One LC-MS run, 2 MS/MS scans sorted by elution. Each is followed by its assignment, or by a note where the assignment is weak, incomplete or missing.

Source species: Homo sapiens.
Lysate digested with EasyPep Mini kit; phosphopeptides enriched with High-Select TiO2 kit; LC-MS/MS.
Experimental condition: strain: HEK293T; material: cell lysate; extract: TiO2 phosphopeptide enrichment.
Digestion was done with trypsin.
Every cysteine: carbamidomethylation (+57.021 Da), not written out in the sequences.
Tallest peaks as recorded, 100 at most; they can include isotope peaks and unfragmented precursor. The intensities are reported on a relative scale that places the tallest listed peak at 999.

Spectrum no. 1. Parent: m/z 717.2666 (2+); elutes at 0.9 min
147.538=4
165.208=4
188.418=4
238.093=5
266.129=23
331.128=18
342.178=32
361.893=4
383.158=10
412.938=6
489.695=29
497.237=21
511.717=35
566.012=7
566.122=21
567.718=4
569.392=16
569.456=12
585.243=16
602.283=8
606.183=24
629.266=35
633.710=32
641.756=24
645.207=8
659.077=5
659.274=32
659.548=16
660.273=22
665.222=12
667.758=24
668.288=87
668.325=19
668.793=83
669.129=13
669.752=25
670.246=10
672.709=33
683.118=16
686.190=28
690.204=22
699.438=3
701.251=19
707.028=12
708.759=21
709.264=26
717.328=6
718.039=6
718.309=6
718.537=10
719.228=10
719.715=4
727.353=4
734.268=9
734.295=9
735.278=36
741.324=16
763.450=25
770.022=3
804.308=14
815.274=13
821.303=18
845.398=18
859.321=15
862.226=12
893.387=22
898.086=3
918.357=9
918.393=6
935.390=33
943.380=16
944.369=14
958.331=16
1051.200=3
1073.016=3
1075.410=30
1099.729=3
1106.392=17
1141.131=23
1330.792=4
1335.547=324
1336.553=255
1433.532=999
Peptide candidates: no confident match

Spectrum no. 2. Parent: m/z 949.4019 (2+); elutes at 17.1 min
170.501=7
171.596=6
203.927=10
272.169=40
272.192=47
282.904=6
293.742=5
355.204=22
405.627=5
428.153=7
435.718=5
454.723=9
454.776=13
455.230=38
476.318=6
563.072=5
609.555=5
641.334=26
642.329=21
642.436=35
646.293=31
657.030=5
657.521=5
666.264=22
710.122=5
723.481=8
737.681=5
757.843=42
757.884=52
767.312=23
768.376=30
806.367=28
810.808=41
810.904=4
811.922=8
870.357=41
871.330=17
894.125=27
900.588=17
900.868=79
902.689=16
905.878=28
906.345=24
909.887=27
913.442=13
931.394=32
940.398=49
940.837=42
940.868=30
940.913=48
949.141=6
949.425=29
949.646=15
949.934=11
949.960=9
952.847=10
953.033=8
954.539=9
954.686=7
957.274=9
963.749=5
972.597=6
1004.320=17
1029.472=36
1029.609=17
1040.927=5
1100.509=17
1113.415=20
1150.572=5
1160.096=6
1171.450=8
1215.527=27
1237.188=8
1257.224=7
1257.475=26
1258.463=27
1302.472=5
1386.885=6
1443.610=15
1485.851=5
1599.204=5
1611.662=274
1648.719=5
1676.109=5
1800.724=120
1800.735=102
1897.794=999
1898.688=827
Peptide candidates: {"SAGAPASVSGQDADGSTS(+79.97)PR": "70%", "SAGAPASVSGQDADGS(+79.97)TSPR": "15%", "SAGAPASVSGQDADGST(+79.97)SPR": "5%"}
The peaks do not settle the modification site.
Ion assignments, assuming the first: 272.169 y(2) | 455.230 b(6) | 641.334 b(8) | 666.264 y(6)-H2O | 870.357 y(18)++ | 905.878 y(19)++ | 913.442 b(11) | 940.398 precursor-H2O++ | 940.868 precursor-NH3++ | 1113.415 y(10) | 1257.475 y(12) | 1611.662 y(16) | 1897.794 precursor